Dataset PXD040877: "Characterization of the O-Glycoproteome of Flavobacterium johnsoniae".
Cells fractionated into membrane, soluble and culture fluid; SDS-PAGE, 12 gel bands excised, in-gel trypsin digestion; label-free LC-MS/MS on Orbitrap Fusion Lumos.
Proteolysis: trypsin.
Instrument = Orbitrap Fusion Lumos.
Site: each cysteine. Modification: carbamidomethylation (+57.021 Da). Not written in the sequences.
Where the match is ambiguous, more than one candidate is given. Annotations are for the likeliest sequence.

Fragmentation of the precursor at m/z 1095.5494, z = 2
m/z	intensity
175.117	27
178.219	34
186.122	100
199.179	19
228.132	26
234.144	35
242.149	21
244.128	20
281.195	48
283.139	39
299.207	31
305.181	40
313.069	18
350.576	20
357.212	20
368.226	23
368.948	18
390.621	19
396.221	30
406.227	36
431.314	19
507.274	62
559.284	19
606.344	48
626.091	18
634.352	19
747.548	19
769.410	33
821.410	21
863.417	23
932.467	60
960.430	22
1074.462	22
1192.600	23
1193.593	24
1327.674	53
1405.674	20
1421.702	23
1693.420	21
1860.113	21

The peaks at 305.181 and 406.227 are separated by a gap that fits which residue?
A difference of 101.046 is observed; it matches threonine (T), residue mass 101.048.

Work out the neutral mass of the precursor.
First m/z − 1.00728, then × 2: 2189.084 Da.

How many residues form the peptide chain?
It contains 20 residues.

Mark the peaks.
186.122 b2; 507.274 y5; 932.467 y8; 1327.674 y12; 606.344 y6; 281.195 b3-H2O; 305.181 y3; 283.139 internal NPA; 406.227 y4; 234.144 y2; 769.410 y7; 299.207 b3; 396.221 internal PANI; 228.132 internal NI; 863.417 b8; 1421.702 b13; 559.284 internal PANIY

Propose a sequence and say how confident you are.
{"GKITDFSNPANIYYVTTASK": 0.99}

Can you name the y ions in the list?
y2, y3, y4, y5, y6, y7, y8 and y12.